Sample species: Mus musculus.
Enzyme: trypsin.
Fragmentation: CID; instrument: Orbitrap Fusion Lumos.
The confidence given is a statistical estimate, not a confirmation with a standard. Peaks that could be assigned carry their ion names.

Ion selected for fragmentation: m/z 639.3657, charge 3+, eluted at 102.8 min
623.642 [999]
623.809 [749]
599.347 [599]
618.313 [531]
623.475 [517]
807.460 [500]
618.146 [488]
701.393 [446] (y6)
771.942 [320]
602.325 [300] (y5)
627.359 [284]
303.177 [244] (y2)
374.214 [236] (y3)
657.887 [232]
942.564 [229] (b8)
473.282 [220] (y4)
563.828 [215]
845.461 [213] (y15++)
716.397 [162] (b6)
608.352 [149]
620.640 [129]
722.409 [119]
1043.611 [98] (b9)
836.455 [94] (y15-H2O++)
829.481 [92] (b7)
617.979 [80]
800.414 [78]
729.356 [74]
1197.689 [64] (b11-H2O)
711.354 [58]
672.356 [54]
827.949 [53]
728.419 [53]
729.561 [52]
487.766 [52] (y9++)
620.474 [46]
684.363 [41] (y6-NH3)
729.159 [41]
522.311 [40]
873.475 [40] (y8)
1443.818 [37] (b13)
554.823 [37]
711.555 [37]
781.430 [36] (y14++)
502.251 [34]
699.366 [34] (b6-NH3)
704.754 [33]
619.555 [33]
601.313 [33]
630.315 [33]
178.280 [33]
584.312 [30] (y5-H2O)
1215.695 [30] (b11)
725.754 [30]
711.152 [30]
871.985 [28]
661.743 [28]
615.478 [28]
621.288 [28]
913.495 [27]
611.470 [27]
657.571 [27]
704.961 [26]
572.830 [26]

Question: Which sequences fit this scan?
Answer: LIQDFVLLTTAVEVAQR
Match confidence: 0.99
Also possible: -

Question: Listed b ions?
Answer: b6, b7, b8, b9, b11 and b13.

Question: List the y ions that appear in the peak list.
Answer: y2, y3, y4, y5, y6, y8, y9, y14 and y15.